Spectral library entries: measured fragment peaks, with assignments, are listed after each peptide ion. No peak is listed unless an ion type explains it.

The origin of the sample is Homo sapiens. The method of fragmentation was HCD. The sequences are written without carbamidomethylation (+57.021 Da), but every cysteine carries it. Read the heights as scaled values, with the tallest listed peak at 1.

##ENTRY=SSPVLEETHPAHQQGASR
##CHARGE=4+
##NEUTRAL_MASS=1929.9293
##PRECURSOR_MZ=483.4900
110.07 | 0.34 (imm(H))
129.07 | 0.11 (GA internal)
147.08 | 0.52 (a2)
169.13 | 1.00 (PV-CO internal)
175.07 | 0.39 (b2)
175.12 | 0.05 (y1)
185.16 | 0.11 (VL-CO internal)
197.13 | 0.52 (PV internal)
213.16 | 0.10 (VL internal)
215.14 | 0.09 (LE-CO internal)
243.13 | 0.05 (LE internal)
262.15 | 0.05 (y2)
310.21 | 0.06 (PVL internal)
314.66 | 0.10 (y6-H2O(2+))
390.21 | 0.47 (y4)
392.20 | 0.21 (y7(2+))
439.97 | 0.81 (y16(4+))
440.22 | 0.58 (y16(4+) 13C)
467.73 | 0.12 (y9-NH3(2+))
476.24 | 0.94 (y9(2+))
478.99 | 0.07 (parent-H2O(4+))
479.24 | 0.07 (parent-NH3(4+))
518.27 | 0.11 (y5)
520.92 | 0.53 (y14(3+))
521.26 | 0.55 (y14(3+) 13C)
544.77 | 0.28 (y10(2+))
553.95 | 0.11 (y15(3+))
586.29 | 0.26 (b17(3+))
595.30 | 0.23 (y11(2+))
646.33 | 0.19 (y6)
650.81 | 0.10 (y12-H2O(2+))
651.31 | 0.21 (y12-NH3(2+))
659.81 | 0.32 (y12(2+))
669.35 | 0.06 (PVLEET internal)
715.33 | 0.06 (y13-H2O(2+))
715.83 | 0.22 (y13-NH3(2+))
724.34 | 0.55 (y13(2+))
780.88 | 0.72 (y14(2+))
830.42 | 0.19 (y15(2+))
830.92 | 0.27 (y15(2+) 13C)
951.48 | 0.62 (y9)
END
Confidence in the match: very strong